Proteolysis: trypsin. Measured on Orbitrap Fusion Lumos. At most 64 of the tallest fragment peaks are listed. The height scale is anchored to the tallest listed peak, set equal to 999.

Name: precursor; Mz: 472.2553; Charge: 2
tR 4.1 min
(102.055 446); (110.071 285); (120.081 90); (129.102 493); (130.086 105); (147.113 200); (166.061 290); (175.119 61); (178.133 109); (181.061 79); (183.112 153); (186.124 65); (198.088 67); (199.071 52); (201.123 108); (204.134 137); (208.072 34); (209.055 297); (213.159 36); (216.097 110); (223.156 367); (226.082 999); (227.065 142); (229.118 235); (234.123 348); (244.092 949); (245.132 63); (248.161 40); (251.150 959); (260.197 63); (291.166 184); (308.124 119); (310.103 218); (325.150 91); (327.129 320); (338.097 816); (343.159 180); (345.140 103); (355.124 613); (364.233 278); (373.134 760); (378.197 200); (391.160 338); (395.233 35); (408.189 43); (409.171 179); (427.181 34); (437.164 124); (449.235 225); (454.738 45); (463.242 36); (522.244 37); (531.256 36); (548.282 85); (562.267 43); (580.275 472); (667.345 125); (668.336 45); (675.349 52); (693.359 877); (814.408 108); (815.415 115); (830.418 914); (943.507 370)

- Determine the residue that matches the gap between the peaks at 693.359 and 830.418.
  Gap of 137.059 observed, consistent with residue mass 137.059 for histidine (H).

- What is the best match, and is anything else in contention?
  1) LHLMASSGK, probability 99%

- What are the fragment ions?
  110.071: H immonium, 129.102: y(1)-H2O, 130.086: y(1)-NH3, 147.113: y(1), 186.124: y(2)-H2O, 204.134: y(2), 223.156: a(2), 251.150: b(2), 291.166: y(3), 364.233: b(3), 378.197: y(4), 449.235: y(5), 562.267: y(6)-H2O, 580.275: y(6), 675.349: y(7)-H2O, 693.359: y(7), 830.418: y(8), 943.507: precursor

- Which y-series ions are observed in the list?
  y1, y2, y3, y4, y5, y6, y7 and y8.

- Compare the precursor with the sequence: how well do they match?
  We calculate m/z 472.2551, so the error is +0.4 ppm.

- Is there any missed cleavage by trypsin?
  No missed sites.